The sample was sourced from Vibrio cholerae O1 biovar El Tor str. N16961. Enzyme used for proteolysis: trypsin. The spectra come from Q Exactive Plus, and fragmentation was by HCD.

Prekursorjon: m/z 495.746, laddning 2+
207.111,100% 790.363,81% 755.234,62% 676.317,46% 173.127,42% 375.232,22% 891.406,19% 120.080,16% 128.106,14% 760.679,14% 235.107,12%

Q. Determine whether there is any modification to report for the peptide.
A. No modifications to list.

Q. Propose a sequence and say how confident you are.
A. VTNADDSLR
Confidence in the match: 99%

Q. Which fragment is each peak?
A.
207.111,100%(none) 790.363,81%(y7) 755.234,62%(none) 676.317,46%(y6) 173.127,42%(a2) 375.232,22%(y3) 891.406,19%(y8) 120.080,16%(none) 128.106,14%(none) 760.679,14%(none) 235.107,12%(none)

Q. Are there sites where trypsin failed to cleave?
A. No site was missed.

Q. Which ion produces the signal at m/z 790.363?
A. The ion at m/z 790.363 is y7, corresponding to the last 7 residues (NADDSLR), charge 1+.

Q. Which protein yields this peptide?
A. Protein HflK (hflK, Q9KV09), residues 167 to 175.